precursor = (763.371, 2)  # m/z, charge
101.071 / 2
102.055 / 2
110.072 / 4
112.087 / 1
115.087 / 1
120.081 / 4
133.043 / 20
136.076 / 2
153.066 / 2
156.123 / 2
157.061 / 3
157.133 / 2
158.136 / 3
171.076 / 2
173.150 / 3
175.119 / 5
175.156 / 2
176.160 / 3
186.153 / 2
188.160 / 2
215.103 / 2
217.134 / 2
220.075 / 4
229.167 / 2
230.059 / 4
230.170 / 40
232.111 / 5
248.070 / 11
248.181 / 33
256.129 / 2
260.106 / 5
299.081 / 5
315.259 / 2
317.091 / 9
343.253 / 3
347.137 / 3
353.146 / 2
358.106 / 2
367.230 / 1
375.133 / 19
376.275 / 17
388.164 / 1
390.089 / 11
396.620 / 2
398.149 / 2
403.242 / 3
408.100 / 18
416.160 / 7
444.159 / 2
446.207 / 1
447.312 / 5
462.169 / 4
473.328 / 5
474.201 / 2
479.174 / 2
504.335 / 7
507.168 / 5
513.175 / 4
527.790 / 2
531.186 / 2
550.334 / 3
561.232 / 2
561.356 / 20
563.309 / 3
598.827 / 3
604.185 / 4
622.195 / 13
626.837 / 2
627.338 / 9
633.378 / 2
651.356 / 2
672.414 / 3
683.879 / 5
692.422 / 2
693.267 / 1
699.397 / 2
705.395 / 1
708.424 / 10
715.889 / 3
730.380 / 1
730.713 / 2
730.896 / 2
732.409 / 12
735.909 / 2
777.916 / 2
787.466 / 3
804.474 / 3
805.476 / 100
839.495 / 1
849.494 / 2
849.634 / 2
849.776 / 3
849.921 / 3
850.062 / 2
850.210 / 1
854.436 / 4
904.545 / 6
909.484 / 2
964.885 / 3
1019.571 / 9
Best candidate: C[Carbamidomethyl]SC[Carbamidomethyl]VDVPFGGAK[TMT6plex]
Reliability: firm
Modifications: carbamidomethylation on C1, carbamidomethylation on C3 and a TMT 6/10/11-plex tag on K12
Molecular formula: C62[13C]4H105N16[15N]O20S2
Precursor neutral mass: 1524.727 Da
Stretches of unproven order: C1-S2
Peaks accounted for: imm. F at 120.081, a1 at 133.043, int(VD) at 215.103, a2 at 220.075, b2-H2O at 230.059, intact tag at 230.170, int(C[Carbamidomethyl]V-CO) at 232.111, b2 at 248.070, int(C[Carbamidomethyl]V) at 260.106, int(SC[Carbamidomethyl]V) at 347.137, int(C[Carbamidomethyl]VD) at 375.133, y1 at 376.275, b3-H2O at 390.089, y6^2 at 403.242, b3 at 408.100, y2 at 447.312, int(C[Carbamidomethyl]VDV) at 474.201, a4 at 479.174, y3 at 504.335, b4 at 507.168, y4 at 561.356, b5-H2O at 604.185, b5 at 622.195, y5 at 708.424, y6 at 805.476, y7 at 904.545, y8 at 1019.571

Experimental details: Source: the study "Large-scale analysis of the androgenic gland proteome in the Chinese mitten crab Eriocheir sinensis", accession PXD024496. The material is from Eriocheir sinensis. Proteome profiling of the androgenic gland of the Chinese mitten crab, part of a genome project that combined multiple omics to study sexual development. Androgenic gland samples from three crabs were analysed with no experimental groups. The sample: material: androgenic gland. The proteins were cleaved with trypsin. Acquisition details: instrument Q Exactive HF, fragmentation HCD.